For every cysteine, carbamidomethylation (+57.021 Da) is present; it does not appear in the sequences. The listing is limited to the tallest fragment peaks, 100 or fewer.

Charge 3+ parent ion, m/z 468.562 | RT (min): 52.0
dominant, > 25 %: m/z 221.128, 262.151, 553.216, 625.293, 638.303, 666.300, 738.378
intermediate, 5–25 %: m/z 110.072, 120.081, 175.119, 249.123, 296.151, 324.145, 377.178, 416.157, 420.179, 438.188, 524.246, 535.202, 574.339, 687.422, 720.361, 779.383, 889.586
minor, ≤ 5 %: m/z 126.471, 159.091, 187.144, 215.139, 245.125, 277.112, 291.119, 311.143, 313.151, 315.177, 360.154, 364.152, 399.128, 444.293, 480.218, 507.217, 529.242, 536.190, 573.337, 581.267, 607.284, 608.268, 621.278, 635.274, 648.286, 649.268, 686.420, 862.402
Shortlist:
#1 HWNDIITFDSR - very strong, 99%
Matched intensity: 90% | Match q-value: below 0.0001 | Protein match: Peroxisomal hydratase-dehydrogenase-epimerase (SMACR_09269, A0A8S8ZHD1) | Protein positions: 567-577 | Organism: Sordaria macrospora | Observed mass: 1402.664 Da | Stretches of unproven order: H1-W2
Explained peaks:
Imm-H: 110.072
Imm-F: 120.081
Imm-W: 159.091
y1: 175.119
int(IT-CO): 187.144
int(IT): 215.139
int(TF-CO): 221.128
y2-NH3: 245.125
int(TF): 249.123
y2: 262.151
b4^2+: 277.112
a2: 296.151
y5^2+: 313.151
b2: 324.145
y3-NH3: 360.154
int(TFD): 364.152
y3: 377.178
int(WND): 416.157
b3-H2O: 420.179
b3: 438.188
y4-NH3: 507.217
y4: 524.246
int(WNDI): 529.242
b4-H2O: 535.202
b4-NH3: 536.190
b4: 553.216
y5-H2O: 607.284
y5-NH3: 608.268
y5: 625.293
a5: 638.303
b5-H2O: 648.286
b5-NH3: 649.268
b5: 666.300
y6-H2O: 720.361
y6: 738.378
b6: 779.383

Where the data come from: The sample analysed here came from Sordaria macrospora. Recorded for this sample: strain: R19027 (wild type); genotype: wild type; genome: PRJNA391581; material: mycelium; time: 7 days; medium: BMM liquid medium; method: trypsin digestion, pH 8. Proteins were proteolysed with trypsin.